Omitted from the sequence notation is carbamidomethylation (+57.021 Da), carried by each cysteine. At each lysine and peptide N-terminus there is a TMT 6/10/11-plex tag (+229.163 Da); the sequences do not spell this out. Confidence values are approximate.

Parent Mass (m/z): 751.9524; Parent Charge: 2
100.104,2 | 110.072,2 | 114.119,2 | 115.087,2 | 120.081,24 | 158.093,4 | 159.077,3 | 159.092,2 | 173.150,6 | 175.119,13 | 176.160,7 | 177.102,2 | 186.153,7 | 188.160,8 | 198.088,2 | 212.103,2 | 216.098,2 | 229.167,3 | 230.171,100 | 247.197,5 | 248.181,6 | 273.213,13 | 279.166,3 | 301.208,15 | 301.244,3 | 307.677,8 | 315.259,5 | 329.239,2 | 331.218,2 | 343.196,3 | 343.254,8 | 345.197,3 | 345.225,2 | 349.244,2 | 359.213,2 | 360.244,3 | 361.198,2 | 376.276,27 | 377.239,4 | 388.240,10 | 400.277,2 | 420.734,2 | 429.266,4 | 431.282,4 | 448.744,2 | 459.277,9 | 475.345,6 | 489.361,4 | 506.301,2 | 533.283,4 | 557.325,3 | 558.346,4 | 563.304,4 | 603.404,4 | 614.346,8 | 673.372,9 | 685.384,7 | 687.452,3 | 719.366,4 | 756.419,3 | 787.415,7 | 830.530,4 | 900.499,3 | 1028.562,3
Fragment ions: {"intact tag": 230.171, "y_1": 376.276, "b_1": 301.208, "a_1": 273.213, "b_2": 388.240, "b_5": 673.372, "b_3": 459.277, "b_6": 787.415, "y_2": 475.345, "y_5": 830.530, "b_4": 558.346, "a_3": 431.282, "y_3": 603.404, "b_7": 900.499, "a_2": 360.244, "b_8": 1028.562}
Peptide matches:
1. ASAVDNIQVK (almost certain, 99%)
PTMs: only the fixed ones; Monoisotopic mass: 1501.8870 Da; Precursor error: +2.2 ppm; Explained intensity: 52%; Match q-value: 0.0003; Order taken from the database: none

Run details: The proteins were cleaved with trypsin. Fragment spectra were generated by HCD and measured on Q Exactive HF.